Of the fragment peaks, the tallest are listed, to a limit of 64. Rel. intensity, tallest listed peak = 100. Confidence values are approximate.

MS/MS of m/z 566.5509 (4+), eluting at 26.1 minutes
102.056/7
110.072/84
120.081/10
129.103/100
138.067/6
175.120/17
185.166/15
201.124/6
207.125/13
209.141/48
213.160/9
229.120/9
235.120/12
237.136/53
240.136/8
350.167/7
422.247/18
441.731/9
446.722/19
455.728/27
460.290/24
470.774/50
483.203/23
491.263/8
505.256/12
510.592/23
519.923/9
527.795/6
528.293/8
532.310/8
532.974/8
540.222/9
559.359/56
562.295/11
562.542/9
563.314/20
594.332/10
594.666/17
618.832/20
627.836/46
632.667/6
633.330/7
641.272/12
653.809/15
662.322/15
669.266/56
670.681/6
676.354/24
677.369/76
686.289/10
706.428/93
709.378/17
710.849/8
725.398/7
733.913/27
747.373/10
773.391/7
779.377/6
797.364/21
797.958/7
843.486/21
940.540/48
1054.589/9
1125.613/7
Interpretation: HVMDGEKLVEANPHFVTALR
ID confidence: 0.99
Modifications: none; Formula: C100H159N29O29S; Monoisotopic mass: 2262.1579 Da; Precursor error: +7.3 ppm; Explained intensity: 84%; Bonds covered: 16 of 19; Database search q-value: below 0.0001
Ion assignments: 706.428 (y6+) | 110.072 (immonium H) | 677.369 (y12++) | 559.359 (y5+) | 669.266 (b6+) | 237.136 (b2+) | 470.774 (y8++) | 940.540 (y8+) | 209.141 (a2+) | 627.836 (y11++) | 455.728 (b8++) | 733.913 (y13++) | 460.290 (y4+) | 676.354 (y18+++) | 483.203 (b4+) | 797.364 (b7+) | 843.486 (y7+) | 618.832 (y11-H2O++) | 563.314 (y10++) | 446.722 (b8-H2O++) | 422.247 (y7++) | 709.378 (y19+++) | 175.120 (y1+) | 594.666 (y16+++ 13C) | 653.809 (b12-NH3++) | 662.322 (b12++) | 185.166 (int LV-CO) | 207.125 (int PH-CO) | 235.120 (int PH) | 641.272 (a6+) | 562.295 (p-NH3++++) | 120.081 (immonium F) | 594.332 (y16+++) | 229.120 (int VE) | 519.923 (b14+++) | 213.160 (int LV) | 540.222 (b5+) | 562.542 (p-NH3++++ 13C) | 1054.589 (y9+) | 528.293 (y9++ 13C) | 710.849 (b13++) | 532.310 (y14+++) | 102.056 (immonium E) | 725.398 (y13-NH3++) | 797.958 (y14++) | 350.167 (b3-H2O+) | 1125.613 (y10+) | 527.795 (y9++) | 779.377 (b14++) | 201.124 (int VT)

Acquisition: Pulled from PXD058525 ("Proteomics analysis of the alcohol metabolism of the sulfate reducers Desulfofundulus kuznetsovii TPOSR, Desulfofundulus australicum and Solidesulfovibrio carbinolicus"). Digest: trypsin. Acquired on Orbitrap Exploris 480 with HCD.